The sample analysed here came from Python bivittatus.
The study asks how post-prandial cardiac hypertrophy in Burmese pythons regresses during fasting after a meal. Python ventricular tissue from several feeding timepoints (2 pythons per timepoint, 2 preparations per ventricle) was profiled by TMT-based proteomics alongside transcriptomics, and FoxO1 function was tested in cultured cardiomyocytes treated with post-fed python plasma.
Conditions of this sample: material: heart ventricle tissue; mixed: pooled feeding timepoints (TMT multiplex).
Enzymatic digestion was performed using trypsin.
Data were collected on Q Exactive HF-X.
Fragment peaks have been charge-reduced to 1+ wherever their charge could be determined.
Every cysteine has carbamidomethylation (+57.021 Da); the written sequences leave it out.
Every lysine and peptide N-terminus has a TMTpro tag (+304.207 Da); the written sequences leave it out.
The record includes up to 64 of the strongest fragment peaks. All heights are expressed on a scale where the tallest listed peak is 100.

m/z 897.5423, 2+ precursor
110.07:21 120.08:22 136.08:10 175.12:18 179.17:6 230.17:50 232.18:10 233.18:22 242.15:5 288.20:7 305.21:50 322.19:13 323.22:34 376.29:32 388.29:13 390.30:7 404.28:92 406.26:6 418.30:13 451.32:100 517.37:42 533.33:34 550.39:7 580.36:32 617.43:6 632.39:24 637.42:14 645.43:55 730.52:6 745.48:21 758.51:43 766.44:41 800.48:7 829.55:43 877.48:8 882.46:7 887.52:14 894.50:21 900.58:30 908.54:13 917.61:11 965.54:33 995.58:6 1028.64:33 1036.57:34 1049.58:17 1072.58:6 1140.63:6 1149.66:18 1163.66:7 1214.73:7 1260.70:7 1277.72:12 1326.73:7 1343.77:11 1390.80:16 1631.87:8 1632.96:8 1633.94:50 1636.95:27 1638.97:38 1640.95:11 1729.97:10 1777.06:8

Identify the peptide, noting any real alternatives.
VIQLAAQWEK
ID confidence: 99%

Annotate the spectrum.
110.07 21 none
120.08 22 none
136.08 10 none
175.12 18 none
179.17 6 none
230.17 50 none
232.18 10 none
233.18 22 none
242.15 5 int. IQ
288.20 7 none
305.21 50 whole tag
322.19 13 none
323.22 34 none
376.29 32 a1
388.29 13 none
390.30 7 none
404.28 92 b1
406.26 6 none
418.30 13 none
451.32 100 y1
517.37 42 b2
533.33 34 none
550.39 7 none
580.36 32 y2
617.43 6 a3
632.39 24 none
637.42 14 none
645.43 55 b3
730.52 6 a4
745.48 21 none
758.51 43 b4
766.44 41 y3
800.48 7 none
829.55 43 b5
877.48 8 y4-NH3
882.46 7 none
887.52 14 none
894.50 21 y4
900.58 30 b6
908.54 13 none
917.61 11 none
965.54 33 y5
995.58 6 none
1028.64 33 b7
1036.57 34 y6
1049.58 17 none
1072.58 6 none
1140.63 6 none
1149.66 18 y7
1163.66 7 none
1214.73 7 b8
1260.70 7 y8-NH3
1277.72 12 y8
1326.73 7 b9-NH3
1343.77 11 b9
1390.80 16 y9
1631.87 8 none
1632.96 8 none
1633.94 50 none
1636.95 27 none
1638.97 38 none
1640.95 11 none
1729.97 10 none
1777.06 8 none

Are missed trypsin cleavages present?
No, none.

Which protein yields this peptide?
Coiled-coil domain-containing protein 22 (CCDC22, A0A9F2KUU5), residues 420 to 429.

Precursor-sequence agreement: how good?
The calculated value is m/z 897.5421, and the resulting error is +0.2 ppm.

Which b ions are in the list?
b1, b2, b3, b4, b5, b6, b7, b8 and b9.